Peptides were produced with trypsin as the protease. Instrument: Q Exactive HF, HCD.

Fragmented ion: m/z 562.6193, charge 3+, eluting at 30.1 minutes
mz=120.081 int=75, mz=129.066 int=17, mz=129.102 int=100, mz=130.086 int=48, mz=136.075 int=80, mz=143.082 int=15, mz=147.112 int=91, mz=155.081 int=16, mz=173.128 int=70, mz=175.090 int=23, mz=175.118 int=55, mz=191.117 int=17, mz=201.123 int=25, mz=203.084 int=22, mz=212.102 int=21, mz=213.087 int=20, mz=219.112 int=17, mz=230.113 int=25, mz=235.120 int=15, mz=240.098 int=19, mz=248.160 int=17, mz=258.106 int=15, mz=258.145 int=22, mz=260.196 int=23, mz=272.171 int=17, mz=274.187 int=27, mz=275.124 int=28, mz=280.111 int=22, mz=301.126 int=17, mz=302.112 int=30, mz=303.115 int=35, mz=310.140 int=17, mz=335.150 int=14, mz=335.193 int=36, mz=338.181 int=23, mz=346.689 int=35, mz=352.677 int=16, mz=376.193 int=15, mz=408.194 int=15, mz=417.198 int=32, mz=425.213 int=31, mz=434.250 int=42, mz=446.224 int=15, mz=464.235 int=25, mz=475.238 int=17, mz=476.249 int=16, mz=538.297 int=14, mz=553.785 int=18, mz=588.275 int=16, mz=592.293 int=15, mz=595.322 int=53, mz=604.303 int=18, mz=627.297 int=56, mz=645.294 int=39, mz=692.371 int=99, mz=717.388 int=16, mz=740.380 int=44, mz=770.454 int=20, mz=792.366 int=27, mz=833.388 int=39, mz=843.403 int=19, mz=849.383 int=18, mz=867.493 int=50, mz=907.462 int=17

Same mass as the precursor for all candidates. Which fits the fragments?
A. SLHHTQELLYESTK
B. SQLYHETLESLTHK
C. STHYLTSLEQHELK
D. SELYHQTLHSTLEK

Option A, SLHHTQELLYESTK.

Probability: 99%
Peak labels:
  129.102 y1-H2O
  130.086 y1-NH3
  136.075 imm Y
  147.112 y1
  173.128 a2
  201.123 b2
  248.160 y2
  335.193 y3
  338.181 b3
  352.677 b6^2+
  408.194 b7-H2O^2+
  417.198 b7^2+
  446.224 y4-H2O
  464.235 y4
  475.238 b4
  627.297 y5
  740.380 y6
  833.388 b7
Probably co-isolated: MAEFGPDSGGR/2 at m/z 562.24, with y1 175.118, b2 203.084, y4 376.193, y6 588.275, y7 645.294, y8 792.366